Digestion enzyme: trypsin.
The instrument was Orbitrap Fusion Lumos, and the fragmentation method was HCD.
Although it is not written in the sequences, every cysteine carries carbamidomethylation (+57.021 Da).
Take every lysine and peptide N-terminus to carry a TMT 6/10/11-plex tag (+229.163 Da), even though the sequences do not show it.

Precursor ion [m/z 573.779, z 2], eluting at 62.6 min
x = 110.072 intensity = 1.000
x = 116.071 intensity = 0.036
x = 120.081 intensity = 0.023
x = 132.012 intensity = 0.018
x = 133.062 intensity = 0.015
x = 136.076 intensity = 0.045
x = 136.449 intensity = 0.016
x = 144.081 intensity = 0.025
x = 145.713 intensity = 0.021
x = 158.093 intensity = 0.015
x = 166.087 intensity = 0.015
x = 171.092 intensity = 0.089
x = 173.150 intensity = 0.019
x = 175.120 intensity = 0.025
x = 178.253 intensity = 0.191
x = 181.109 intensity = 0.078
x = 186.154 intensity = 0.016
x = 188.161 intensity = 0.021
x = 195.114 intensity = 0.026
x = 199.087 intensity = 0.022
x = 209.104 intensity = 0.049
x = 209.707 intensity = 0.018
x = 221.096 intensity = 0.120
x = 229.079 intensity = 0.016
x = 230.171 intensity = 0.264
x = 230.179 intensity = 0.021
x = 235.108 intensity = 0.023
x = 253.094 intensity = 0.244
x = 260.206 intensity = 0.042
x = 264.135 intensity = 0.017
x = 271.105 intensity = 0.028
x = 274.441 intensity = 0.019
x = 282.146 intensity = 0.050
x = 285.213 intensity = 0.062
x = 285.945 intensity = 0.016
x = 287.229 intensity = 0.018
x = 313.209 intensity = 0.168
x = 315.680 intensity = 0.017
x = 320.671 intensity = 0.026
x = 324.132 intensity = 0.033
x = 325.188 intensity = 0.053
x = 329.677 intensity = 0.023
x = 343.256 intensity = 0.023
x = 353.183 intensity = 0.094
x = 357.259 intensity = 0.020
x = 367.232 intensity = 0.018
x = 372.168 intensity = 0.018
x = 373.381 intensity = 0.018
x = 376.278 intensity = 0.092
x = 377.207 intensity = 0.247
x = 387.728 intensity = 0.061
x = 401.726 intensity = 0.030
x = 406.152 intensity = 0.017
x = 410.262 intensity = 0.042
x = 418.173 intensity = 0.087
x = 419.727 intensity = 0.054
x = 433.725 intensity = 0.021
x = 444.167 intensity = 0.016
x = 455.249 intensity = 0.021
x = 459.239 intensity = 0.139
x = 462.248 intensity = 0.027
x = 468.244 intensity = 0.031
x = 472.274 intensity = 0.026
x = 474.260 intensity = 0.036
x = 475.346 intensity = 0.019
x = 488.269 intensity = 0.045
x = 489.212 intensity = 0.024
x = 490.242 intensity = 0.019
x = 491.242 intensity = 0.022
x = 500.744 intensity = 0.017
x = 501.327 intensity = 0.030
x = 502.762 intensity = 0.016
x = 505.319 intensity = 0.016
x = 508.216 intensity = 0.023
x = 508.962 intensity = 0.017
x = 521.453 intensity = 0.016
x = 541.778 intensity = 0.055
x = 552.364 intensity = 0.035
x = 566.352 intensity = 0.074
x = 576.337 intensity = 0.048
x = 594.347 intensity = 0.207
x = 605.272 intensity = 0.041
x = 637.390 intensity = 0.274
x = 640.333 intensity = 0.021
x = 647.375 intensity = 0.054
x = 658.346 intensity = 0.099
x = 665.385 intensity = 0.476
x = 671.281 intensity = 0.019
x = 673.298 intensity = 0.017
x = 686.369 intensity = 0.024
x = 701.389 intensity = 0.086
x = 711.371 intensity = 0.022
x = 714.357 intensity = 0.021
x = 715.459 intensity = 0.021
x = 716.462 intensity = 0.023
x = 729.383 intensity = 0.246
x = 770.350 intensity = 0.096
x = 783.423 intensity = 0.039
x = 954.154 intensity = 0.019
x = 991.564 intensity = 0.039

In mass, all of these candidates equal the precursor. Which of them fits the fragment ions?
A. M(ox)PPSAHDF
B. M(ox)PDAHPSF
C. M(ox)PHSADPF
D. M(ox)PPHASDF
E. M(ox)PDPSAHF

A

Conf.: 98%
Identified fragments: 110.07 [immonium H] | 120.08 [immonium F] | 166.09 [y(1)] | 230.17 [cleaved tag] | 264.14 [internal PPS-H2O] | 282.15 [internal PPS] | 324.13 [internal AHD] | 353.18 [internal PPSA] | 377.21 [b(1)] | 410.26 [b(2)-CH4SO] | 418.17 [y(3)] | 433.73 [b(6)++] | 474.26 [b(2)] | 489.21 [y(4)] | 490.24 [internal PPSAH] | 491.24 [b(7)++] | 508.22 [internal PSAHD] | 541.78 [parent-CH4SO++] | 594.35 [b(4)-CH4SO] | 605.27 [internal PPSAHD] | 640.33 [b(4)-H2O] | 658.35 [b(4)] | 665.39 [b(5)-CH4SO] | 673.30 [y(6)] | 701.39 [a(5)] | 711.37 [b(5)-H2O] | 729.38 [b(5)] | 770.35 [y(7)]